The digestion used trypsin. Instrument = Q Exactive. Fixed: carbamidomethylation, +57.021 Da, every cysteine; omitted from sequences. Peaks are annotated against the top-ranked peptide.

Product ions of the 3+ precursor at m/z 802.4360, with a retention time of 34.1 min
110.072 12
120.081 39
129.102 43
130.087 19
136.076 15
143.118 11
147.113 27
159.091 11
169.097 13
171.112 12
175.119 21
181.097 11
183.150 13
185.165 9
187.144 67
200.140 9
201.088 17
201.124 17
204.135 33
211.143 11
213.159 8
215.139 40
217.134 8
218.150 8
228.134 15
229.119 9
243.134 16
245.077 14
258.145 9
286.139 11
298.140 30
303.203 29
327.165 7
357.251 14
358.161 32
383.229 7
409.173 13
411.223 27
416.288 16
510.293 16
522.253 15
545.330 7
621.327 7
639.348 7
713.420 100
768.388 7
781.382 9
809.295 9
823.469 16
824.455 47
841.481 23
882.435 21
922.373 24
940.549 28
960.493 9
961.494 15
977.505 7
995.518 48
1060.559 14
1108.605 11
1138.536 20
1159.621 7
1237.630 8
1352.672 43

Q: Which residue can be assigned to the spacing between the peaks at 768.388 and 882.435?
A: Observed difference: 114.047. Matching residue: asparagine (N). Residue mass: 114.043.

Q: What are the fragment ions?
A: y(1) +K 147.113; y(2) +G 204.135; y(3) +V 303.203; y(4) +I 416.288; y(5) +E 545.330; y(7) +PA 713.420; y(8) +Q 841.481; y(9) +V 940.549; b(2) +TL 215.139; b(6) 639.348; b(7) +E 768.388; b(8) +N 882.435; b(9) +I 995.518; b(10) +L 1108.605; b(12) +ED 1352.672; y(1)-H2O 129.102; y(1)-NH3 130.087; y(8)-H2O 823.469; y(8)-NH3 824.455; b(9)-H2O 977.505; a(2) 187.144; internal-PA 169.097; internal-LV-CO 185.165; internal-NI-CO 200.140; internal-AE 201.088; internal-DL-CO 201.124; internal-LV 213.159; internal-NI 228.134; internal-DL 229.119; internal-LE 243.134; internal-ED 245.077; internal-PAE 298.140; internal-LED 358.161; internal-PAEI 411.223; internal-PAEIV 510.293; Imm-H 110.072

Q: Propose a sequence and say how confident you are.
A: TLTSVHENILEDLVQPAEIVGK (99%)

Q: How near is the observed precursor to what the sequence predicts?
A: Calc. m/z 802.4356, error +0.5 ppm.

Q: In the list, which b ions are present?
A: b2, b6, b7, b8, b9, b10 and b12.

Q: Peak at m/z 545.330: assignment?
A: That peak, m/z 545.330, is y(5): the last 5 residues (EIVGK), charge 1+.